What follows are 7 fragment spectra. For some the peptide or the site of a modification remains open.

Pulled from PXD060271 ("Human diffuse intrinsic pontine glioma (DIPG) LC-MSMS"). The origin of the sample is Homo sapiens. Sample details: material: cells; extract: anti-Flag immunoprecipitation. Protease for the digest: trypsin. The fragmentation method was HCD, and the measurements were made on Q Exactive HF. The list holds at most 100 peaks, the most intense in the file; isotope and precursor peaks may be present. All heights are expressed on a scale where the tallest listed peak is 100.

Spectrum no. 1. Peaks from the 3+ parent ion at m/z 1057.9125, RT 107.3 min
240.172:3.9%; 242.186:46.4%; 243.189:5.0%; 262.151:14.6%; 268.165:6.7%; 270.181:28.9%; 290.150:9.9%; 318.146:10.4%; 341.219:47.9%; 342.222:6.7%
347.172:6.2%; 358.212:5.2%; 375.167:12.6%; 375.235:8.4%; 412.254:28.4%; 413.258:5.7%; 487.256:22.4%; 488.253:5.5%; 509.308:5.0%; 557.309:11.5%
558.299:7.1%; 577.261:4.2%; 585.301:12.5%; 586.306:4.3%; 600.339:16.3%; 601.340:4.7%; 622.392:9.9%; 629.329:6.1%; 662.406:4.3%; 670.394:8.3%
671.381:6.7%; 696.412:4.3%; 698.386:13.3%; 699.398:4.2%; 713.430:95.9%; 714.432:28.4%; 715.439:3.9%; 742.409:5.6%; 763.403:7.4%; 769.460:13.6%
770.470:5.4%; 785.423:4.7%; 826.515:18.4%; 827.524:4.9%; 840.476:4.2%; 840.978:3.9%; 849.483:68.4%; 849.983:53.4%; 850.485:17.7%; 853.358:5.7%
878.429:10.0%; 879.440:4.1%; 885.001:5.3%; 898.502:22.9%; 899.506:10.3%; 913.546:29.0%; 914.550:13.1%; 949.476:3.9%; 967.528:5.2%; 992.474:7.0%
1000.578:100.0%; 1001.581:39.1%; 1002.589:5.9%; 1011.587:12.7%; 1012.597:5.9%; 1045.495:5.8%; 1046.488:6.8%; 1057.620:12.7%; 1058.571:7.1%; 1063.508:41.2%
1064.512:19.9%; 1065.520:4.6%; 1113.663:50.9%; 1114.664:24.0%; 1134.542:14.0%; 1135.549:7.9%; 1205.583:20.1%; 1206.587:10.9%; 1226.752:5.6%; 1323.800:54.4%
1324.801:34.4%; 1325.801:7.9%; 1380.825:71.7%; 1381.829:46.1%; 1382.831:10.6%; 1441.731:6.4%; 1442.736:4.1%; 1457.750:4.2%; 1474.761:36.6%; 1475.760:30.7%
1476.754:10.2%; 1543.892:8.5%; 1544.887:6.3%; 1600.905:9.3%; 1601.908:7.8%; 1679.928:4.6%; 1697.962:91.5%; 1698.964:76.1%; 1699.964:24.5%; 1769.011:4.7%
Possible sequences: {"(cam)-LVAAPLFELYDNAPGYGPIISSLPQLLSR": "70%", "something else": "30%"}
Assignments:
- a2, 242.186
- a2 13C, 243.189
- y2, 262.151
- internal GPI, 268.165
- b2, 270.181
- internal PGY, 318.146
- b3, 341.219
- b3 13C, 342.222
- y3-NH3, 358.212
- internal PGYG, 375.167
- y3, 375.235
- b4, 412.254
- b4 13C, 413.258
- internal PLFE, 487.256
- b5, 509.308
- internal PGYGPI, 585.301
- internal PGYGPI 13C, 586.306
- internal PLFEL, 600.339
- internal PLFEL 13C, 601.340
- b6, 622.392
- y12++, 662.406
- y6, 713.430
- y6 13C, 714.432
- y6 13C2, 715.439
- internal PLFELY, 763.403
- b7, 769.460
- b7 13C, 770.470
- y7, 826.515
- y7 13C, 827.524
- y16-H2O++, 840.476
- y16-H2O++ 13C, 840.978
- y16++, 849.483
- y16++ 13C, 849.983
- y16++ 13C2, 850.485
- y17++, 885.001
- b8, 898.502
- b8 13C, 899.506
- y8, 913.546
- y8 13C, 914.550
- y9, 1000.578
- y9 13C, 1001.581
- y9 13C2, 1002.589
- b9, 1011.587
- b9 13C, 1012.597
- y10, 1113.663
- y10 13C, 1114.664
- y11, 1226.752
- y12, 1323.800
- y12 13C, 1324.801
- y12 13C2, 1325.801
- y13, 1380.825
- y13 13C, 1381.829
- y13 13C2, 1382.831
- b13, 1474.761
- b13 13C, 1475.760
- b13 13C2, 1476.754
- y14, 1543.892
- y14 13C, 1544.887
- y15, 1600.905
- y15 13C, 1601.908
- y16, 1697.962
- y16 13C, 1698.964
- y16 13C2, 1699.964
- y17, 1769.011

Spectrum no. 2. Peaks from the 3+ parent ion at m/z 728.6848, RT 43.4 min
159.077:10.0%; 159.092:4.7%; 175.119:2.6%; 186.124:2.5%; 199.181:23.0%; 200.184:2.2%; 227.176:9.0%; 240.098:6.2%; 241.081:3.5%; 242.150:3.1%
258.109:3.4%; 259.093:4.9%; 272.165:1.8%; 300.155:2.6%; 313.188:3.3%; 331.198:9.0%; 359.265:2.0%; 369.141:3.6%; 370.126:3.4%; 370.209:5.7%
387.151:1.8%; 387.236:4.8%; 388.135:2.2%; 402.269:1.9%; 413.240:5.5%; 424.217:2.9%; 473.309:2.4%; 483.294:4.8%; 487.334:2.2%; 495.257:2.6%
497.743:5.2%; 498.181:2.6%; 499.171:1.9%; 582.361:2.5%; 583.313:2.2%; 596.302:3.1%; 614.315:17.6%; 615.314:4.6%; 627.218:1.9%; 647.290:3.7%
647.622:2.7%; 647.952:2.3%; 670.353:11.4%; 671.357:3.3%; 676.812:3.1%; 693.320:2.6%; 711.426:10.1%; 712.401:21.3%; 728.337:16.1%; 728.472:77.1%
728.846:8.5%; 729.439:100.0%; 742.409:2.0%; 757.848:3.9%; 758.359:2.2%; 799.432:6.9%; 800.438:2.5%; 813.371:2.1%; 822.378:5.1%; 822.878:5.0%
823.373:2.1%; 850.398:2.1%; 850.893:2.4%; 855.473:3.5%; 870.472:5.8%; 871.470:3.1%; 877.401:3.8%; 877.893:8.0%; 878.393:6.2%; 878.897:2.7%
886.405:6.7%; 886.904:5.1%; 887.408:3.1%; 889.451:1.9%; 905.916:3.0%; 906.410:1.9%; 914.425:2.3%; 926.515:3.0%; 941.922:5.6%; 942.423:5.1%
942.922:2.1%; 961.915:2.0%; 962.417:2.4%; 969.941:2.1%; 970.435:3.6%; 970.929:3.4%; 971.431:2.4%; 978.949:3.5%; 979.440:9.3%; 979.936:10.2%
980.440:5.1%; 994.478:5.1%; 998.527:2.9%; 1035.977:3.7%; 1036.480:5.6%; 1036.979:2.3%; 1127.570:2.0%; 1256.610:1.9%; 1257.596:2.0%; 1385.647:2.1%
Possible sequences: {"ILE(cam)QEEEEEQAGKPGEPSK": "90%"}
Precursor error: +4.4 ppm
Intensity explained: 39%
Protein match: Serrate RNA effector molecule homolog (SRRT, Q9BXP5)
Assignments:
- internal GK, 186.124
- a2, 199.181
- a2 13C, 200.184
- b2, 227.176
- internal QE-H2O, 240.098
- internal EE-H2O, 241.081
- internal QE, 258.109
- internal EE, 259.093
- internal LE(cam), 300.155
- y3-H2O, 313.188
- y3, 331.198
- internal QEE-H2O, 369.141
- internal EEE-H2O, 370.126
- internal QEE, 387.151
- internal EEE, 388.135
- b3, 413.240
- y6-H2O, 596.302
- y6, 614.315
- y6 13C, 615.314
- y7, 742.409
- y14++, 757.848
- y8, 799.432
- y8 13C, 800.438
- y15-H2O++, 813.371
- y15++, 822.378
- y15++ 13C, 822.878
- y15++ 13C2, 823.373
- y9, 870.472
- y9 13C, 871.470
- y16-H2O++, 877.401
- y16-NH3++, 877.893
- y16-NH3++ 13C, 878.393
- y16-NH3++ 13C2, 878.897
- y16++, 886.405
- y16++ 13C, 886.904
- y16++ 13C2, 887.408
- y17-H2O++, 970.435
- y17-H2O++ 13C, 970.929
- y17-H2O++ 13C2, 971.431
- y17++, 979.440
- y17++ 13C, 979.936
- y17++ 13C2, 980.440
- y10, 998.527
- y18++, 1035.977
- y18++ 13C, 1036.480
- y18++ 13C2, 1036.979
- y11, 1127.570
- y12, 1256.610
- y13, 1385.647

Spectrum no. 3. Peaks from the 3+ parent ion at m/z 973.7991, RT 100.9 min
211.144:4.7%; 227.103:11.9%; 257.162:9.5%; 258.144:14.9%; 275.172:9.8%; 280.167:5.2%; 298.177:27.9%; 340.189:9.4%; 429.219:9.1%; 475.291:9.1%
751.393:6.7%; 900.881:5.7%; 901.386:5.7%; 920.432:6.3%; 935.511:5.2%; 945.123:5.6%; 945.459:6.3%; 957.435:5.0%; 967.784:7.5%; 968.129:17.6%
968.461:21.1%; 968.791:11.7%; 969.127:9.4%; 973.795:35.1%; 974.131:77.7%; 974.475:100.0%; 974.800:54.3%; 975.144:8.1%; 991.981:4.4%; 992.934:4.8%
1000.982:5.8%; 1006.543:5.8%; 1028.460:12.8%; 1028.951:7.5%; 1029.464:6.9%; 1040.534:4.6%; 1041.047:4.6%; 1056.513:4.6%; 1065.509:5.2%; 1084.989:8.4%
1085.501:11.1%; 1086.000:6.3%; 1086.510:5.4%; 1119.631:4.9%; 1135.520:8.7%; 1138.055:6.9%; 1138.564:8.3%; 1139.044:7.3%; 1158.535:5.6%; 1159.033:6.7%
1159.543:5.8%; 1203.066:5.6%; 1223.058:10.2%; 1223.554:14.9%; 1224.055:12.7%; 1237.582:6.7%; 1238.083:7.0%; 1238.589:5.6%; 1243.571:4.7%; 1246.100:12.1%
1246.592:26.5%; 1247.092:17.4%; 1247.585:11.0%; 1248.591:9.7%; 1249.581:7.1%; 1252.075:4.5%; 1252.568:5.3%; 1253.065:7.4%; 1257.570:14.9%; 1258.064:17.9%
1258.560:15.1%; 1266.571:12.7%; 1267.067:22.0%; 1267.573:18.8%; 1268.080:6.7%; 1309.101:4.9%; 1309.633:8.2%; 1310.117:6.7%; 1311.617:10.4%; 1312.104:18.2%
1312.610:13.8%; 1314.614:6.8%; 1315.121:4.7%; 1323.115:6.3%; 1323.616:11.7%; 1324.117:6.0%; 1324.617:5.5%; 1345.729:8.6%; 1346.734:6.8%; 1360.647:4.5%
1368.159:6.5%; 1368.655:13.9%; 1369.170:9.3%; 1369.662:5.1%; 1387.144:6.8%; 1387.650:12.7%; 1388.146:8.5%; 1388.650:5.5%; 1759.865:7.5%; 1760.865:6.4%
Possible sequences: no peptide assigned

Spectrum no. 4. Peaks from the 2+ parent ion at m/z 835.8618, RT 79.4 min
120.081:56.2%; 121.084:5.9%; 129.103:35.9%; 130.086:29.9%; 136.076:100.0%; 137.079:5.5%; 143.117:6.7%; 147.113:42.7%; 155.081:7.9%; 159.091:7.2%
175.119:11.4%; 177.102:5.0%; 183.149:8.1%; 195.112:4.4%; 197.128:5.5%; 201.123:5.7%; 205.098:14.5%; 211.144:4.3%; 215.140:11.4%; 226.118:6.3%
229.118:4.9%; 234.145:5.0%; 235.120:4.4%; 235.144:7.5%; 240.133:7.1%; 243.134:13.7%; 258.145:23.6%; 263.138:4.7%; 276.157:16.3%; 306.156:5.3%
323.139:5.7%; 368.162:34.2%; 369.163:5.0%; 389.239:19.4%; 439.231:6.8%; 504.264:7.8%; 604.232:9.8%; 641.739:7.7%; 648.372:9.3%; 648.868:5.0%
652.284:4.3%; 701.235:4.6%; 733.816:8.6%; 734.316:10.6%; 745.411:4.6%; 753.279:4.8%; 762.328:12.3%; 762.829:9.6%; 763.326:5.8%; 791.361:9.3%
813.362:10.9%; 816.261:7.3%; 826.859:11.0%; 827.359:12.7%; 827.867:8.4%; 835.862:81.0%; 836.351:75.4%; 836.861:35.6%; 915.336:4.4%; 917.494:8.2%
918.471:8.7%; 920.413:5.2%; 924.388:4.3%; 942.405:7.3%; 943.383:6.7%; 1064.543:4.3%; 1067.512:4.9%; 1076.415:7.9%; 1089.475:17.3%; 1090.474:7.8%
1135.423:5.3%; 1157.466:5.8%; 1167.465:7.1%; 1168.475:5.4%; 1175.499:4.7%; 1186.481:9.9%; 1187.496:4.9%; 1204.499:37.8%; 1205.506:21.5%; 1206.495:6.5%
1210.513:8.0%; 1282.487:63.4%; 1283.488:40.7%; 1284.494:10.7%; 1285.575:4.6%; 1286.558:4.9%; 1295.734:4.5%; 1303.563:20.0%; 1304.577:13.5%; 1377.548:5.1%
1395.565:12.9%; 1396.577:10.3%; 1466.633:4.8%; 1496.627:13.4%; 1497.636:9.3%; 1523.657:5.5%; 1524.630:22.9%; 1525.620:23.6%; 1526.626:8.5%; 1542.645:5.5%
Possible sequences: {"FGYVDFESAEDLEK plus a sodium ion in place of a proton (+21.982 Da), site not determined": "90%"}
Protein match: Nucleolin (NCL, P19338)
Assignments:
- immonium F, 120.081
- immonium F 13C, 121.084
- y1-H2O, 129.103
- y1-NH3, 130.086
- immonium Y, 136.076
- immonium Y 13C, 137.079
- y1, 147.113
- a2, 177.102
- internal DL-CO, 201.123
- b2, 205.098
- internal LE-CO, 215.140
- internal DL, 229.118
- internal YV-CO, 235.144
- internal LE, 243.134
- y2-H2O, 258.145
- internal YV, 263.138
- y2, 276.157
- b3, 368.162
- b3 13C, 369.163
- y3, 389.239
- y4, 504.264
- y11++, 652.284
- y12++, 733.816
- y12++ 13C, 734.316
- y13++, 762.328
- y13++ 13C, 762.829
- y13++ 13C2, 763.326
- y7, 813.362
- prec-H2O++, 826.859
- prec-NH3++, 827.359
- prec-NH3++ 13C, 827.867
- prec++, 835.862
- y8-H2O, 924.388
- y8, 942.405
- y9, 1089.475
- y9 13C, 1090.474
- b10, 1167.465
- b10 13C, 1168.475
- y10-H2O, 1186.481
- y10, 1204.499
- y10 13C, 1205.506
- b11, 1282.487
- b11 13C, 1283.488
- b11 13C2, 1284.494
- y11-H2O, 1285.575
- y11-NH3, 1286.558
- y11, 1303.563
- y11 13C, 1304.577
- b12-H2O, 1377.548
- b12, 1395.565
- b12 13C, 1396.577
- y12, 1466.633
- a13, 1496.627
- a13 13C, 1497.636
- y13, 1523.657
- b13, 1524.630
- b13 13C, 1525.620
- b13 13C2, 1526.626

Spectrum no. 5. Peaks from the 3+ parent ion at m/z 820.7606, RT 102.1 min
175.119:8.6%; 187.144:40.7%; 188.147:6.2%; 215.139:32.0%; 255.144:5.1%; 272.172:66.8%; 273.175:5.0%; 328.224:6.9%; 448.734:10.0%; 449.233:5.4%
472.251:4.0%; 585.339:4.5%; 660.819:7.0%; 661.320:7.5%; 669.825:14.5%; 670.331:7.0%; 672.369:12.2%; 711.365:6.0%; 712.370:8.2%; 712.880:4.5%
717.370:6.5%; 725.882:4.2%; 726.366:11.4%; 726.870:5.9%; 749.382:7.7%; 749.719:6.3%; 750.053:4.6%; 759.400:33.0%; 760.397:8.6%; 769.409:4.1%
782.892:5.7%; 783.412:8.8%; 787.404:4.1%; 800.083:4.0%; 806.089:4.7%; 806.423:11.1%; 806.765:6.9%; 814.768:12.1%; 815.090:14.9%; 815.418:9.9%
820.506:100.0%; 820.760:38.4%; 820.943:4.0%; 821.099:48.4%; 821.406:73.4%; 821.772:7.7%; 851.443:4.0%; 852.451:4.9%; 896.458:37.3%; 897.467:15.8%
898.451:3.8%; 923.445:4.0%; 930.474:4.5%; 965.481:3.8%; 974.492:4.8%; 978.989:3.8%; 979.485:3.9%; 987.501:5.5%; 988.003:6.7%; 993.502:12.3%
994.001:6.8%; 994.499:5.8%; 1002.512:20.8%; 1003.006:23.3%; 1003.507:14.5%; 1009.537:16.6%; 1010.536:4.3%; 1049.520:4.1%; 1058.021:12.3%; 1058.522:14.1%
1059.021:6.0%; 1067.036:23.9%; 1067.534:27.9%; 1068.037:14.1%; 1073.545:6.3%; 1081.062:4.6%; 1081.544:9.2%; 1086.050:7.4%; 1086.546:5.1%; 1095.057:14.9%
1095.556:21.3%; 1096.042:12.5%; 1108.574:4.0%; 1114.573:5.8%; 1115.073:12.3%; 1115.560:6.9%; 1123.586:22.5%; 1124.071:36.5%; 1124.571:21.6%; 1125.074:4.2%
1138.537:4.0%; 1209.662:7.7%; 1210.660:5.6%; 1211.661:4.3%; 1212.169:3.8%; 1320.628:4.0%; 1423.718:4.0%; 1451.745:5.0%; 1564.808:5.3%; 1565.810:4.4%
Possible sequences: {"TLLEGSGLESIISIIHSSLAEPR plus a calcium ion in place of two protons (+37.947 Da), site not determined": "90%"}
Protein match: Fatty acid synthase (FASN, P49327)
Assignments:
- y1, 175.119
- a2, 187.144
- a2 13C, 188.147
- b2, 215.139
- y2-NH3, 255.144
- y2, 272.172
- y2 13C, 273.175
- b3, 328.224
- y8++, 448.734
- y8++ 13C, 449.233
- y4, 472.251
- y5, 585.339
- y6, 672.369
- y21+++, 749.382
- y21+++ 13C, 749.719
- y21+++ 13C2, 750.053
- y7, 759.400
- y7 13C, 760.397
- prec-H2O+++, 814.768
- prec-NH3+++, 815.090
- prec-NH3+++ 13C, 815.418
- prec+++, 820.760
- prec+++ 13C, 821.099
- b16++, 851.443
- y8, 896.458
- y8 13C, 897.467
- y17++, 930.474
- y18-NH3++, 965.481
- y19-H2O++, 993.502
- y19-H2O++ 13C, 994.001
- y19-H2O++ 13C2, 994.499
- y19++, 1002.512
- y19++ 13C, 1003.006
- y19++ 13C2, 1003.507
- y9, 1009.537
- y9 13C, 1010.536
- y20-H2O++, 1058.021
- y20-H2O++ 13C, 1058.522
- y20-H2O++ 13C2, 1059.021
- y20++, 1067.036
- y20++ 13C, 1067.534
- y20++ 13C2, 1068.037
- b21-H2O++, 1086.050
- b21-H2O++ 13C, 1086.546
- b21++, 1095.057
- b21++ 13C, 1095.556
- y21-H2O++, 1114.573
- y21-NH3++, 1115.073
- y21++, 1123.586
- b11, 1138.537
- y11, 1209.662
- y11 13C, 1210.660
- y11 13C2, 1211.661
- b13-H2O, 1320.628
- b14, 1451.745
- b15, 1564.808
- b15 13C, 1565.810

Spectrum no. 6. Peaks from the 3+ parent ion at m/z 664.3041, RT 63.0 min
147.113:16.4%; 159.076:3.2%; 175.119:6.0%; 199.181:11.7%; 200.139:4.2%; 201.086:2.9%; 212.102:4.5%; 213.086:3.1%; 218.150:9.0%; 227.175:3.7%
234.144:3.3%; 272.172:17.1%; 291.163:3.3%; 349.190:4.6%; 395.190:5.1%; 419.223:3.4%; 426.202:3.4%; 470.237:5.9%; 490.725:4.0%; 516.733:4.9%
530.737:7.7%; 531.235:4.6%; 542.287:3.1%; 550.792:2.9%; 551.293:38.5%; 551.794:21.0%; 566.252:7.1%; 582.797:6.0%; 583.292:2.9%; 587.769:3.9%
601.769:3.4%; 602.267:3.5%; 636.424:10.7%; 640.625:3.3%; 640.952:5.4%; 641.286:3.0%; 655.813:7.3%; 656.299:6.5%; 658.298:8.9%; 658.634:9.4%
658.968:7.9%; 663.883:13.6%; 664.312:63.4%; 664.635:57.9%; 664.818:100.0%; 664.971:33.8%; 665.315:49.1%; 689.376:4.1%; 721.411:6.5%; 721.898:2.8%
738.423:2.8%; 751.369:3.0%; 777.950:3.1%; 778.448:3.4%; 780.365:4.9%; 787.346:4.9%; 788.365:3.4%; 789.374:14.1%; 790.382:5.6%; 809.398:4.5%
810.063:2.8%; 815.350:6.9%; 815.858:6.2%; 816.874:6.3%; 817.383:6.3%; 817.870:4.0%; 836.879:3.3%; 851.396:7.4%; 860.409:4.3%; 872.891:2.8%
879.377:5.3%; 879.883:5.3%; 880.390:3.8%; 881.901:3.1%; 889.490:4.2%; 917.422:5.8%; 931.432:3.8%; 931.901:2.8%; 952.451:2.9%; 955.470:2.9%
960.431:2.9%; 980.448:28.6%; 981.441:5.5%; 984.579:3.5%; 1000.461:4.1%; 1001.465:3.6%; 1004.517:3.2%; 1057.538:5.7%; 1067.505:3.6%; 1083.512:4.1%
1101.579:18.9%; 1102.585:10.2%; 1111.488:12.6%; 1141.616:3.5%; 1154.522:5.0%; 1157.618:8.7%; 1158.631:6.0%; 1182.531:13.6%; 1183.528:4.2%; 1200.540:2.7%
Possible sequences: {"ASAEGPLLGPEAAPSGEGAGSK with a calcium ion in place of two protons (+37.947 Da); the site is not settled": "90%"}
Protein match: Protein cholesin (CHLSN, Q9BRJ6)
Assignments:
- y1, 147.113
- b2, 159.076
- b3-H2O, 212.102
- y2, 234.144
- y3, 291.163
- y9++, 395.190
- y5, 419.223
- y21+++, 640.625
- prec-H2O+++, 658.298
- prec-H2O+++ 13C, 658.634
- prec-H2O+++ 13C2, 658.968
- y17++, 788.365
- y9, 789.374
- y9 13C, 790.382
- y18++, 816.874
- y18++ 13C, 817.383
- y10, 860.409
- y19-NH3++, 872.891
- y11, 931.432
- y21++, 960.431

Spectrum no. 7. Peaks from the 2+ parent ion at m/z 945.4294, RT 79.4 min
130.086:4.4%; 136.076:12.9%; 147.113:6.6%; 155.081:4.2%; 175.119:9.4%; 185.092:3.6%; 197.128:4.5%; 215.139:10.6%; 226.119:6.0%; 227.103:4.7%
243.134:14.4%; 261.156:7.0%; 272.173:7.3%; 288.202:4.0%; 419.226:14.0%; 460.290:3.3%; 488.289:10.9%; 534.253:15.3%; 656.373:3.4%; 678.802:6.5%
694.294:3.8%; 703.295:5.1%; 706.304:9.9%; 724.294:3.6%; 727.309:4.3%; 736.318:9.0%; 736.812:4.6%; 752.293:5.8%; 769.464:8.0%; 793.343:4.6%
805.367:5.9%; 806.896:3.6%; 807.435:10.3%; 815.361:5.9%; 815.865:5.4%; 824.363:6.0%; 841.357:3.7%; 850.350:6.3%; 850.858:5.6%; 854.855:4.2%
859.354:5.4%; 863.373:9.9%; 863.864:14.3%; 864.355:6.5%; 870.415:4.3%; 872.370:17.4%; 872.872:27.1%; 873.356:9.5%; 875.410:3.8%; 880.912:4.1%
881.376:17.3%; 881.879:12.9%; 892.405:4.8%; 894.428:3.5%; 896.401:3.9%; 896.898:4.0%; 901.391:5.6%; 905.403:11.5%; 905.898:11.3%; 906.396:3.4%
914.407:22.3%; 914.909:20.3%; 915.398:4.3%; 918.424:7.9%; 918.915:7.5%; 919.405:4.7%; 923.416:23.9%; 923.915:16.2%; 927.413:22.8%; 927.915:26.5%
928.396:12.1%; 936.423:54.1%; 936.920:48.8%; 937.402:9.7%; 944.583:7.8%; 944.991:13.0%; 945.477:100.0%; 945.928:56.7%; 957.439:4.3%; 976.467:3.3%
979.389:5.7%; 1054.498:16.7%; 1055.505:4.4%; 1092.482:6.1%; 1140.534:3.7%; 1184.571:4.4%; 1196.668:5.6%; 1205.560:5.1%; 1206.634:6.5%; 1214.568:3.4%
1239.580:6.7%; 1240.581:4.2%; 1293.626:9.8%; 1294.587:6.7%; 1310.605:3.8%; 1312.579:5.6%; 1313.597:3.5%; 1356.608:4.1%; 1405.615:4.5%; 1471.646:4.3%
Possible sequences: no reliable match